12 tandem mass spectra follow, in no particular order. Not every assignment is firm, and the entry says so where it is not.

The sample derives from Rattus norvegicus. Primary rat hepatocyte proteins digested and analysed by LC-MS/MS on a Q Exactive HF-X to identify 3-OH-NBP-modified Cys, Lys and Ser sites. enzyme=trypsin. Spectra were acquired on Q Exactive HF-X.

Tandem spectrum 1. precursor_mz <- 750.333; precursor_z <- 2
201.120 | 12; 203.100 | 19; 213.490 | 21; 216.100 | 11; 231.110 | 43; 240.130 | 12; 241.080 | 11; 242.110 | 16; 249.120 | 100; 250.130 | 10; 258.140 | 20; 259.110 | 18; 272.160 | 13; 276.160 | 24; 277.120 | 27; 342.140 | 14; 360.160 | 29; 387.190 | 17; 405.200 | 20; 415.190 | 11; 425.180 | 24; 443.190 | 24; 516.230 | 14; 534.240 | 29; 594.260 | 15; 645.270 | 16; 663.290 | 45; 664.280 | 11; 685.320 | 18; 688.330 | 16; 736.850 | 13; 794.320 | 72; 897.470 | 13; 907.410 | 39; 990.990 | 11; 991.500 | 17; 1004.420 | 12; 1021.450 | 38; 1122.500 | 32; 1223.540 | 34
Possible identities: {"EFTTNLMEEEEK": "confident, 99%"}
Modifications: none; Bonds covered: 9 of 11; Protein's organism: Rattus norvegicus
Peaks accounted for:
276.160: y2
405.200: y3
534.240: y4
663.290: y5
794.320: y6
907.410: y7
1021.450: y8
1122.500: y9
1223.540: y10
277.120: b2
258.140: y2-H2O
387.190: y3-H2O
516.230: y4-H2O
645.270: y5-H2O
1004.420: y8-NH3
259.110: b2-H2O
360.160: b3-H2O
688.330: b6-H2O
249.120: a2
216.100: internal TN

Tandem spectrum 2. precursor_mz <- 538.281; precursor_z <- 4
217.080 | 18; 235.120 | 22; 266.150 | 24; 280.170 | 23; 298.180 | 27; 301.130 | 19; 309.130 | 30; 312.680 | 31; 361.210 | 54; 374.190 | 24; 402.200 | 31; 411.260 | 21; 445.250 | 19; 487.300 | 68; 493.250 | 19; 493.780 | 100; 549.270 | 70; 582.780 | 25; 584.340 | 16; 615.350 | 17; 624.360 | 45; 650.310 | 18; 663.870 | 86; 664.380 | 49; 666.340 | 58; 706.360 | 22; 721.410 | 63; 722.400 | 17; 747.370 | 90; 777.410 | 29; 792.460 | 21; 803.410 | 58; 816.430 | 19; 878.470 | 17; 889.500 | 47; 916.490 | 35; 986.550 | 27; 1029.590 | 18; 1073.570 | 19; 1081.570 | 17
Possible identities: {"NGHLANVAHYSPPAPHLQAR": "confident, 99%"}
Modifications: none; Bonds covered: 11 of 19; Protein's organism: Rattus norvegicus
Peaks accounted for:
487.300: y4
624.360: y5
312.680: y5++
721.410: y6
361.210: y6++
792.460: y7
889.500: y8
445.250: y8++
986.550: y9
493.780: y9++
1073.570: y10
309.130: b3
493.250: b5
706.360: b7
777.410: b8
582.780: b11++
235.120: internal PH
266.150: internal PPA
301.130: internal HY

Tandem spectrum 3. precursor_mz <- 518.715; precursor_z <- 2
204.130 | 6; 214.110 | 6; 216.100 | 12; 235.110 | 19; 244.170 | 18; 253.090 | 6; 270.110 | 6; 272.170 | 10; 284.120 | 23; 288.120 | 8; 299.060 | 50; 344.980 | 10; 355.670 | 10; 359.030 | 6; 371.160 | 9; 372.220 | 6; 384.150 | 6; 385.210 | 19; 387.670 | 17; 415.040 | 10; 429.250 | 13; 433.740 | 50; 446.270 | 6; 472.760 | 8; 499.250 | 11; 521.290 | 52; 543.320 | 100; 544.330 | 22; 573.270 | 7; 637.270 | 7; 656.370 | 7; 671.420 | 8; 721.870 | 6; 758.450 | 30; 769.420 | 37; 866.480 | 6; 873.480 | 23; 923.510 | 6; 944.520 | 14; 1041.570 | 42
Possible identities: {"DFHDM[+15.9949]MPK": "unlikely, 30%", "DFHDMM[+15.9949]PK": "unlikely, 20%", "none of these": "possible, 50%"}
Peaks accounted for under the best match:
244.170: y2
637.270: y5
387.670: y6++
573.270: y5-CH4SO
355.670: y6-CH4SO++
235.110: a2

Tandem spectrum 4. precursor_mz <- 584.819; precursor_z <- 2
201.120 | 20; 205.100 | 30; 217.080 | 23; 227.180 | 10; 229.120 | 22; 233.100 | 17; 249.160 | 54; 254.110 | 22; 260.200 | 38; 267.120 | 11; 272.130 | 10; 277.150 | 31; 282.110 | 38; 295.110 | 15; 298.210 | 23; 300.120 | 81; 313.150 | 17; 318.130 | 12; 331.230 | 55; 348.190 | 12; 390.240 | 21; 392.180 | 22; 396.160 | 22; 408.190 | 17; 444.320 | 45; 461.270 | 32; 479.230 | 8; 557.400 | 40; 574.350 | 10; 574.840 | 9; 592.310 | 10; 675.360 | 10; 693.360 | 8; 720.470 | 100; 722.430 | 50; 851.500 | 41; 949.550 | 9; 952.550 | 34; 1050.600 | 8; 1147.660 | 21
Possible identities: {"DTTMYLLALK": "confident, 99%"}
Modifications: none; Bonds covered: 7 of 9; Protein's organism: Rattus norvegicus
Peaks accounted for:
260.200: y2
331.230: y3
444.320: y4
557.400: y5
720.470: y6
851.500: y7
952.550: y8
217.080: b2
318.130: b3
300.120: b3-H2O
295.110: internal MY
298.210: internal LLA
390.240: internal YLL
396.160: internal TMY

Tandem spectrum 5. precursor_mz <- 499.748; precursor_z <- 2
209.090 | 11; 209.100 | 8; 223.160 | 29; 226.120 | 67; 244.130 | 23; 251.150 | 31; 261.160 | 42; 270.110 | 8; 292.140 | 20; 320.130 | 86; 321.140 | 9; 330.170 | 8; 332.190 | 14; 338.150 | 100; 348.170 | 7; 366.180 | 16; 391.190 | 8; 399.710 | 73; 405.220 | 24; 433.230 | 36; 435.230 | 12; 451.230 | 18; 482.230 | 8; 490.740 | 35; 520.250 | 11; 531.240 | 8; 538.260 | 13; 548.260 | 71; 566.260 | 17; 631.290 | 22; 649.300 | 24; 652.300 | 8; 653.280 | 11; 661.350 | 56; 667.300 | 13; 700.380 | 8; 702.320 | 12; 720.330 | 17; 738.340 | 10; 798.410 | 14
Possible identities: {"EAHIDTANK": "confident, 99%"}
Modifications: none; Bonds covered: 7 of 8; Protein's organism: Rattus norvegicus
Peaks accounted for:
261.160: y2
332.190: y3
548.260: y5
661.350: y6
798.410: y7
399.710: y7++
435.230: y8++
338.150: b3
451.230: b4
226.120: b4++
566.260: b5
667.300: b6
738.340: b7
244.130: y2-NH3
531.240: y5-NH3
391.190: y7-NH3++
320.130: b3-H2O
649.300: b6-H2O
720.330: b7-H2O
538.260: a5
490.740: precursor-H2O++
251.150: internal HI
366.180: internal HID

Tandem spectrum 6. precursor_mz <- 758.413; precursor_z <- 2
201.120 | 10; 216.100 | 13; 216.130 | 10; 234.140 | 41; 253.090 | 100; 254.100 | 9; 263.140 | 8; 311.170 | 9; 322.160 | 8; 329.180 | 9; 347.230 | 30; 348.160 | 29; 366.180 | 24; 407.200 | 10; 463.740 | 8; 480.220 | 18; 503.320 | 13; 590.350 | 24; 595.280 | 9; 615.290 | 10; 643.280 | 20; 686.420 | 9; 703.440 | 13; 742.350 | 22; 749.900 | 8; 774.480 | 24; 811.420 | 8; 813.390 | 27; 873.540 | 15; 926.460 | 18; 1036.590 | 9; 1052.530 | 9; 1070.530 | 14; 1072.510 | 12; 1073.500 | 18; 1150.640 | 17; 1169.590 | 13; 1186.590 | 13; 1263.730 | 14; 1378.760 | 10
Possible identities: {"HDINYVALSGVLSK": "confident, 99%"}
Modifications: none; Bonds covered: 11 of 13; Protein's organism: Rattus norvegicus
Peaks accounted for:
347.230: y3
503.320: y5
590.350: y6
703.440: y7
774.480: y8
873.540: y9
1036.590: y10
1150.640: y11
1263.730: y12
1378.760: y13
253.090: b2
366.180: b3
480.220: b4
643.280: b5
742.350: b6
813.390: b7
407.200: b7++
926.460: b8
463.740: b8++
1070.530: b10
1169.590: b11
216.130: y2-H2O
686.420: y7-NH3
348.160: b3-H2O
1052.530: b10-H2O
615.290: a5
749.900: precursor-NH3++
263.140: internal YV
329.180: internal ALSG

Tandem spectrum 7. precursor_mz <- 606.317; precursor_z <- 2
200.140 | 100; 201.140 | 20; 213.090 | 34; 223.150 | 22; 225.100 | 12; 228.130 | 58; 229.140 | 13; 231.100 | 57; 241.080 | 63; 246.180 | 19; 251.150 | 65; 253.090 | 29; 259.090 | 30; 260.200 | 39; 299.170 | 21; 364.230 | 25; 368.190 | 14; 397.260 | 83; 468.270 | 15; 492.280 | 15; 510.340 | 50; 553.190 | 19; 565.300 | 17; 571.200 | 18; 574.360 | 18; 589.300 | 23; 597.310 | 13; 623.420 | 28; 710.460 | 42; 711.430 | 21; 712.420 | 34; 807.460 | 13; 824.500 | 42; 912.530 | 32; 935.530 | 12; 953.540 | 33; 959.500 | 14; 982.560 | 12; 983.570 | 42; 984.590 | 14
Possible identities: {"EEENSLLHLK": "confident, 99%"}
Modifications: none; Bonds covered: 7 of 9; Protein's organism: Rattus norvegicus
Peaks accounted for:
260.200: y2
397.260: y3
510.340: y4
623.420: y5
710.460: y6
824.500: y7
953.540: y8
259.090: b2
807.460: y7-NH3
935.530: y8-H2O
468.270: y8-H2O++
241.080: b2-H2O
571.200: b5-H2O
231.100: a2
597.310: precursor-H2O++
251.150: internal LH

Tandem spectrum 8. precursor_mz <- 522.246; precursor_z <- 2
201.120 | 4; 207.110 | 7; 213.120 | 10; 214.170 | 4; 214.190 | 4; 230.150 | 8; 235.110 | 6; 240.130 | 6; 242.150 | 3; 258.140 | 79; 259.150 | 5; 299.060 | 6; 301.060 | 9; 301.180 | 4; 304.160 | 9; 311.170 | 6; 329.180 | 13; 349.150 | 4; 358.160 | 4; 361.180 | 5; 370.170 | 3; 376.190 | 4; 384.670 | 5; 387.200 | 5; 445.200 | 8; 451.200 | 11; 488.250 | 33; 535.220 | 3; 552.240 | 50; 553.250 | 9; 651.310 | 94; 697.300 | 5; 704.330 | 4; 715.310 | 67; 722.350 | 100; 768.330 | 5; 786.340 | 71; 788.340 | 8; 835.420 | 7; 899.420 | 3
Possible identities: {"SGLAYTM[+15.9949]ER": "confident, 99%"}
Modifications: oxidation on M7; Bonds covered: 6 of 8
Peaks accounted for:
304.160: y2
451.200: y3
552.240: y4
715.310: y5
358.160: y5++
786.340: y6
899.420: y7
258.140: b3
329.180: b4
535.220: y4-NH3
651.310: y5-CH4SO
697.300: y5-H2O
349.150: y5-H2O++
768.330: y6-H2O
384.670: y6-H2O++
835.420: y7-CH4SO
240.130: b3-H2O
311.170: b4-H2O
230.150: a3
242.150: internal GLA

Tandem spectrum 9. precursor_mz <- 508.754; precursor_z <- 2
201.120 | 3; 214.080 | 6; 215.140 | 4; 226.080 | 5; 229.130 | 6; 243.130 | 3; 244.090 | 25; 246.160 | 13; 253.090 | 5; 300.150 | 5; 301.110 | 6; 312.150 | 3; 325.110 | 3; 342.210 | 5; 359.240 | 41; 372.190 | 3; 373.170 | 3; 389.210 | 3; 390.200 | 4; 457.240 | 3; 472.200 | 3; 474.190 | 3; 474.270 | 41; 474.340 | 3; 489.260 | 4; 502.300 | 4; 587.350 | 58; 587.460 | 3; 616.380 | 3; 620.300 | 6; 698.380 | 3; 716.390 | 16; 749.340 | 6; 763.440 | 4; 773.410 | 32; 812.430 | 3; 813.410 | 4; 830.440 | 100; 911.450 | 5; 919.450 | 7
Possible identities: {"DAGGELDLAR": "confident, 99%"}
Modifications: none; Bonds covered: 7 of 9; Protein's organism: Rattus norvegicus
Peaks accounted for:
246.160: y2
359.240: y3
474.270: y4
587.350: y5
716.390: y6
773.410: y7
830.440: y8
244.090: b3
301.110: b4
229.130: y2-NH3
342.210: y3-NH3
457.240: y4-NH3
698.380: y6-H2O
812.430: y8-H2O
813.410: y8-NH3
226.080: b3-H2O

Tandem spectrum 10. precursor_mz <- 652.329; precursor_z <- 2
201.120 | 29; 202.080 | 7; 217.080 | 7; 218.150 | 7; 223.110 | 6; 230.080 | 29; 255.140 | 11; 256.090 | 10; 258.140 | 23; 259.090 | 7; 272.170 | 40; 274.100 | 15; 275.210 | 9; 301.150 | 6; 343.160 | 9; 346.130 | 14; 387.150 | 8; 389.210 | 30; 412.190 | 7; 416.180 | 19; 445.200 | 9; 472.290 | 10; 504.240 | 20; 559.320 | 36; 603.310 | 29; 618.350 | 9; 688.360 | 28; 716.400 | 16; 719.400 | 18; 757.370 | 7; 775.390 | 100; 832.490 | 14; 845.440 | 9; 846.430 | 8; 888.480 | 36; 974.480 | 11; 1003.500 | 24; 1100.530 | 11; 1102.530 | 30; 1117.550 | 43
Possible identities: {"SVNDLSESSIPR": "confident, 99%"}
Modifications: none; Bonds covered: 8 of 11
Peaks accounted for:
272.170: y2
472.290: y4
559.320: y5
688.360: y6
775.390: y7
888.480: y8
1003.500: y9
1117.550: y10
301.150: b3
416.180: b4
757.370: y7-H2O
1100.530: y10-NH3
217.080: internal SE
343.160: internal NDL

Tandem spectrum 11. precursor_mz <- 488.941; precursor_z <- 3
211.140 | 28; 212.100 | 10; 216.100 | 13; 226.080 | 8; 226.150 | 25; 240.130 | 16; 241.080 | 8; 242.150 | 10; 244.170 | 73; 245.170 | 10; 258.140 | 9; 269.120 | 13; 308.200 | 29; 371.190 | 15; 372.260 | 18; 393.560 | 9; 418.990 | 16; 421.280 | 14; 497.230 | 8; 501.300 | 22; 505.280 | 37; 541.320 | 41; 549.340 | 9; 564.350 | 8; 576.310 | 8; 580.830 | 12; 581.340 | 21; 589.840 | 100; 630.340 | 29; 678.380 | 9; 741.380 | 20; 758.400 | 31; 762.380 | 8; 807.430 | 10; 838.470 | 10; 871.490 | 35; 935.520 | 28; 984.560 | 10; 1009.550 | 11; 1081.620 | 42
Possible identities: {"ATNPPIIQEEKPK": "confident, 99%"}
Modifications: none; Bonds covered: 9 of 12; Protein's organism: Rattus norvegicus
Peaks accounted for:
244.170: y2
372.260: y3
501.300: y4
630.340: y5
758.400: y6
871.490: y7
984.560: y8
1081.620: y9
541.320: y9++
589.840: y10++
393.560: y10+++
242.150: y4-H2O++
741.380: y6-NH3
371.190: y6-NH3++
580.830: y10-H2O++
581.340: y10-NH3++
269.120: b3-H2O
576.310: b6-H2O
212.100: internal NP
421.280: internal PPII
549.340: internal PPIIQ
678.380: internal PPIIQE

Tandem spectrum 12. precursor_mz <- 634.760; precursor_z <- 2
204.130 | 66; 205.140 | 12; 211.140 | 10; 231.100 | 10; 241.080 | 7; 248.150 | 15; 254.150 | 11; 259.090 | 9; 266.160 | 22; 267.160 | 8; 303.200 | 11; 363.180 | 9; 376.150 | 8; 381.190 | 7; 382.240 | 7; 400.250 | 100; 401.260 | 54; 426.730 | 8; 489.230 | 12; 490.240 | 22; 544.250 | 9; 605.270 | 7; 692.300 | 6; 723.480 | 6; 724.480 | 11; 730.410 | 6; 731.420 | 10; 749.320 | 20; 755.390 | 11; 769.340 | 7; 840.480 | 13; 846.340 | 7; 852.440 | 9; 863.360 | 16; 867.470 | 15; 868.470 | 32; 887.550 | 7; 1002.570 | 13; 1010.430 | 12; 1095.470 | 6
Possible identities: {"EEFNGSDWER": "confident, 99%"}
Modifications: none; Bonds covered: 6 of 9; Protein's organism: Rattus norvegicus
Peaks accounted for:
490.240: y3
605.270: y4
692.300: y5
749.320: y6
863.360: y7
1010.430: y8
259.090: b2
846.340: y7-NH3
241.080: b2-H2O
231.100: a2